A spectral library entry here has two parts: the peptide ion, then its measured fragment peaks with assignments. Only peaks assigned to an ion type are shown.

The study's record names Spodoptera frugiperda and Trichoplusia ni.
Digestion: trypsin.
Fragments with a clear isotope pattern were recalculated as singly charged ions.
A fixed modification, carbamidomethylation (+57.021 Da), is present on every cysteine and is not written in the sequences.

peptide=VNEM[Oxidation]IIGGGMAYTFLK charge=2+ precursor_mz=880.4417
120.080 4 immonium F
129.102 3 y1-H2O
147.113 6 y1
214.119 17 b2
244.092 8 int NE
259.074 6 int EM[Oxidation]-H2O
260.197 5 y2
277.085 20 int EM[Oxidation]
343.162 25 b3
391.129 17 int NEM[Oxidation]
407.266 5 y3
490.193 26 b4
508.315 13 y4
671.376 8 y5
987.492 9 y9
1044.517 100 y10
1157.603 75 y11
P(correct): 0.99